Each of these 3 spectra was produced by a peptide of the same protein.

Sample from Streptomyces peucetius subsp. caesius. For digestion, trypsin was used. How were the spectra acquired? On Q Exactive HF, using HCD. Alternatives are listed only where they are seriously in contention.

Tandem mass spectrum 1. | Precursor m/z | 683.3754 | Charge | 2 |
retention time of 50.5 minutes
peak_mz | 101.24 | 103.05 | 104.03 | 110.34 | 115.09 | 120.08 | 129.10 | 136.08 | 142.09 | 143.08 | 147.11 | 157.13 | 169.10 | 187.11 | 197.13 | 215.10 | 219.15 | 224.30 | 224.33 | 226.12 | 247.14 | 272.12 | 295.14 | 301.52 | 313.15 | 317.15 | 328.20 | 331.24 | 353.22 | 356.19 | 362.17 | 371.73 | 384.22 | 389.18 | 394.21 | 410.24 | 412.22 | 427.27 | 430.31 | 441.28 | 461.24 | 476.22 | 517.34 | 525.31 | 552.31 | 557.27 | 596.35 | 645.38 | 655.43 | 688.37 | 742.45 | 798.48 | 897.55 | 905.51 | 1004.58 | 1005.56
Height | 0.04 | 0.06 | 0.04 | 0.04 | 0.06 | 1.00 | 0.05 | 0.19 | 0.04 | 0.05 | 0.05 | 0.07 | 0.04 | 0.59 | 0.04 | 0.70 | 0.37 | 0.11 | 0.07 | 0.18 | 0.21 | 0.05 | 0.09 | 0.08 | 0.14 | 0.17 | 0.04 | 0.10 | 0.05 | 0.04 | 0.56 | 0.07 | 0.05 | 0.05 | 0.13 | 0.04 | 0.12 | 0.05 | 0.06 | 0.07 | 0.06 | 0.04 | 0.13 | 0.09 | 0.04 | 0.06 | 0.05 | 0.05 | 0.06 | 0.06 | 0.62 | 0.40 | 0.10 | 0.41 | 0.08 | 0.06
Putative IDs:
#1 DVFVYPQSVIAK (99%)
Identified fragments:
ion	m/z
y1	147.11
y3	331.24
y4	430.31
y5	517.34
y7	742.45
y7++	371.73
y8	905.51
y9	1004.58
b2	215.10
b3	362.17
b4	461.24
y1-H2O	129.10
a2	187.11
VF-CO internal	219.15
PQ internal	226.12
VF internal	247.14
PQS-H2O internal	295.14
PQS internal	313.15
YPQ internal	389.18
PQSV internal	412.22
YPQS internal	476.22
PQSVI internal	525.31
immonium F	120.08
immonium Y	136.08

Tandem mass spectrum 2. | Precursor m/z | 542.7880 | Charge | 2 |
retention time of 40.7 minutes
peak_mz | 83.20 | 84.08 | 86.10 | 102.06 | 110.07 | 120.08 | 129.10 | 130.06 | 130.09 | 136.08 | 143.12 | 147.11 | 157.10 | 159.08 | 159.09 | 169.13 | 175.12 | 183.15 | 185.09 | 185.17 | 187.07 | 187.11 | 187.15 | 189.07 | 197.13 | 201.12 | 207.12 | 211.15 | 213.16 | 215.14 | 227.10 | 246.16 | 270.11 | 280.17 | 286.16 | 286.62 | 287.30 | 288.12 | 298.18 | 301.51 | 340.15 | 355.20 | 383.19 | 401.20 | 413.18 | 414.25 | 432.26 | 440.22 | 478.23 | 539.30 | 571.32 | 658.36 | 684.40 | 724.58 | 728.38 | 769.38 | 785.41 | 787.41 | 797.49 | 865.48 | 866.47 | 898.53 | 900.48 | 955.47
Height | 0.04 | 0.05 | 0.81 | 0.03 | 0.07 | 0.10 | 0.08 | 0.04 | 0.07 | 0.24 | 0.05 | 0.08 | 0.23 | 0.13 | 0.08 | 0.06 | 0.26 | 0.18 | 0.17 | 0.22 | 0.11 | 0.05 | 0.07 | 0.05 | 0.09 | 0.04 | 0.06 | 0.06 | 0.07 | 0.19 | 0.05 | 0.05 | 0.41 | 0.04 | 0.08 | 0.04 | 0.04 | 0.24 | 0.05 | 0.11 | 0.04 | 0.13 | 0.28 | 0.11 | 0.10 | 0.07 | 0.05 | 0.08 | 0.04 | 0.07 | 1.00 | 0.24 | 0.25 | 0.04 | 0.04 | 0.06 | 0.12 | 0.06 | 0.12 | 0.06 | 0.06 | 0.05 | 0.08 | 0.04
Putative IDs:
#1 SPIEPEWVK (99%)
Identified fragments:
ion	m/z
y1	147.11
y3	432.26
y5	658.36
y7	900.48
b2	185.09
b3	298.18
y1-H2O	129.10
y1-NH3	130.09
y3-H2O	414.25
y6-H2O	769.38
b3-H2O	280.17
a2	157.10
PEW internal	413.18
immonium K-NH3	84.08
immonium L/I	86.10
immonium E	102.06
immonium W	159.09

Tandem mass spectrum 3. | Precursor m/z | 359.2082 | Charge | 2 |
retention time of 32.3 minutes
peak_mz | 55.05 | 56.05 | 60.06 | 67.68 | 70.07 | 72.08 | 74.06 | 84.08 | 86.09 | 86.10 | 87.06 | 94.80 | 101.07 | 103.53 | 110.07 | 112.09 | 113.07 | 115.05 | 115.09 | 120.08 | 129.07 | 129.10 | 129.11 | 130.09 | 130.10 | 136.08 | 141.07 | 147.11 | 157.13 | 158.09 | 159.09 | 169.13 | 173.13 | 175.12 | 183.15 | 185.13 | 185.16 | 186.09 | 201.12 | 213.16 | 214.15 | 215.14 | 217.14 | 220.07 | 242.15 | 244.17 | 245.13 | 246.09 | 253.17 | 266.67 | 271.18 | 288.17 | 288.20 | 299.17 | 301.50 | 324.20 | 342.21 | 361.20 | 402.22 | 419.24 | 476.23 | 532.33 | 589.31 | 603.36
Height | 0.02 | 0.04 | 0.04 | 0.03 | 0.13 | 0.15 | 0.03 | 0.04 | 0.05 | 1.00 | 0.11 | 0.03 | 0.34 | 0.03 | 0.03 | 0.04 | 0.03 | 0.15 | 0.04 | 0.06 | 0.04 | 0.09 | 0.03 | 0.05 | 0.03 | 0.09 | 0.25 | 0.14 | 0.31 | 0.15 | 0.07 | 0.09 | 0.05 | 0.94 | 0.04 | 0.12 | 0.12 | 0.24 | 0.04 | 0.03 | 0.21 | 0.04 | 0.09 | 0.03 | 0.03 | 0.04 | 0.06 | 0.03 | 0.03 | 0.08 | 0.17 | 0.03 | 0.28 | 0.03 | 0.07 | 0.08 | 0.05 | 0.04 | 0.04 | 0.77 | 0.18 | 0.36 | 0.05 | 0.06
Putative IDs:
#1 GGALMLR (95%)
Identified fragments:
ion	m/z
y1	175.12
y2	288.20
y3	419.24
y4	532.33
y4++	266.67
y5	603.36
b2	115.05
b3	186.09
b4	299.17
y2-NH3	271.18
y3-NH3	402.22
a2	87.06
a3	158.09
GA-CO internal	101.07
GA internal	129.07
AL-CO internal	157.13
AL internal	185.13
LM-CO internal	217.14
LM internal	245.13
immonium L/I	86.10
immonium R-NH3	112.09

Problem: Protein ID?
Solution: D-inositol 3-phosphate glycosyltransferase (OGH68_11795, A0ABY6I8C1).

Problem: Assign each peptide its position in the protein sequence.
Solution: SPIEPEWVK (269-277), GGALMLR (508-514), DVFVYPQSVIAK (623-634).

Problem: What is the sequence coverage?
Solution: The coverage comes to 28 of 676 residues, or 4%.